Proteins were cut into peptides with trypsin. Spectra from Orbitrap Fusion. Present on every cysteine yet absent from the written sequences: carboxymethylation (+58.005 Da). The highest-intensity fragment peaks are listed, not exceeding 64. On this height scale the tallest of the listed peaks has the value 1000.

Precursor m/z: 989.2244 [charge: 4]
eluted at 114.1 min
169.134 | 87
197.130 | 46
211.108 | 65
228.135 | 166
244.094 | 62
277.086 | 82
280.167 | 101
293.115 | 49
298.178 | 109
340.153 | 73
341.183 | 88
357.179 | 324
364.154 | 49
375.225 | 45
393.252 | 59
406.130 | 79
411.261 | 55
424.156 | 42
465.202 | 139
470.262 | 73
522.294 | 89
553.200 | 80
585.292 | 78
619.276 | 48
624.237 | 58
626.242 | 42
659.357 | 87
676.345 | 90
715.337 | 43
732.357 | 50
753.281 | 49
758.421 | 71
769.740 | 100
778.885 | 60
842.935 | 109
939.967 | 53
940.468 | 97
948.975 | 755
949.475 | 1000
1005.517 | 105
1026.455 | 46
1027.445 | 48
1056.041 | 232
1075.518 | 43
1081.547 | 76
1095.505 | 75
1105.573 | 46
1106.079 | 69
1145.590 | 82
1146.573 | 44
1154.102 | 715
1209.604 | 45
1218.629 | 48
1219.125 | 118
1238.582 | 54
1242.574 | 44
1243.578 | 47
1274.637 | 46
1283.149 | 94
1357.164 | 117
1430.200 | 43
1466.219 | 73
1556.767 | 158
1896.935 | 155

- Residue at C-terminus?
  Lysine, K.

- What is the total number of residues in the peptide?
  33 residues long.

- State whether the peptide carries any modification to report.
  Yes (oxidation on M11).

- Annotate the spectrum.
  375.225,y3
522.294,y4
659.357,y5
758.421,y6
1556.767,y13
778.885,y13++
842.935,y14++
1896.935,y16
948.975,y16++
1005.517,y17++
1056.041,y18++
1105.573,y19++
1154.102,y20++
769.740,y20+++
1218.629,y21++
1283.149,y22++
1430.200,y24++
228.135,b2
357.179,b3
470.262,b4
585.292,b5
732.357,b6
1095.505,b9
1242.574,b10
939.967,y16-H2O++
940.468,y16-NH3++
1145.590,y20-NH3++
1274.637,y22-NH3++
211.108,b2-NH3
340.153,b3-NH3
715.337,b6-NH3
169.134,int(PV-CO)
197.130,int(PV)
244.094,int(NE)
277.086,int(M[+15.9949]E)
280.167,int(PVT-H2O)
293.115,int(YE)
298.178,int(PVT)
341.183,int(PDK)
364.154,int(YEA)
406.130,int(M[+15.9949]EE)
411.261,int(PVTI)
424.156,int(FM[+15.9949]E)
553.200,int(FM[+15.9949]EE)
949.475,y16++ isotope
1106.079,y19++ isotope
1219.125,y21++ isotope
1243.578,b10 isotope

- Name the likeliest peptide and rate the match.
  LNEIDFYEAFM[+15.9949]EEPVTIPDKPNSEEEIVHFVEK (99%)

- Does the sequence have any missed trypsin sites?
  None.

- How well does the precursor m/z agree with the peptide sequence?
  The error is +2.0 ppm, given a calculated m/z of 989.2224.